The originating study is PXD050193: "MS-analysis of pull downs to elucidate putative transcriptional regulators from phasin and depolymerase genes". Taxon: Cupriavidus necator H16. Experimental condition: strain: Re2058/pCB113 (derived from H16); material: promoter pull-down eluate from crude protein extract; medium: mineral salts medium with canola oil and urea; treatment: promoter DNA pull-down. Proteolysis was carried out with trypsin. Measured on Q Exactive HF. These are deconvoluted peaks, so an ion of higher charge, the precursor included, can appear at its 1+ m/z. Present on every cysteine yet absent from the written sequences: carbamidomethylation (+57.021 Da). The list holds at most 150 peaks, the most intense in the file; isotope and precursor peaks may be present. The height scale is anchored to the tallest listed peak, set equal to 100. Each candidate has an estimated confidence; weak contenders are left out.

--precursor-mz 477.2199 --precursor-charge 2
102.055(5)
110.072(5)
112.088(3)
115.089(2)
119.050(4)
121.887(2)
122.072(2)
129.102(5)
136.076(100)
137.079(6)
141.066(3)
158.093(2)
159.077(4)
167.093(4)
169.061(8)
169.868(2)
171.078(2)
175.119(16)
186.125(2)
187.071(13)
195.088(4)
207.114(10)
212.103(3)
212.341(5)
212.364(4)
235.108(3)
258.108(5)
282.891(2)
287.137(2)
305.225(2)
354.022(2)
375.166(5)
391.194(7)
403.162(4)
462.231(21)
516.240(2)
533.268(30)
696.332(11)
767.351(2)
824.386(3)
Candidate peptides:
1) EGAYAASER [almost certain, 99%]
Chemical formula: C39H60N12O16 | Intensity explained: 81% | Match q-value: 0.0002 | Protein match: Catalase (katE1, Q0K737) | Neutral mass: 952.425 Da | Stretches of unproven order: S7-E8
Assigned peaks: 175.119 y1 +R; 391.194 y3 +SE; 462.231 y4 +A; 533.268 y5 +A; 696.332 y6 +Y; 824.386 y8 +GA; 187.071 b2 +EG; 258.108 b3 +A; 158.093 y1-NH3; 287.137 y2-NH3; 516.240 y5-NH3; 169.061 b2-H2O; 403.162 b4-H2O; 102.055 a1; 159.077 a2; 207.114 internal-AY-CO; 235.108 internal-AY; 112.088 immonium R-NH3; 136.076 immonium Y; 137.079 immonium Y 13C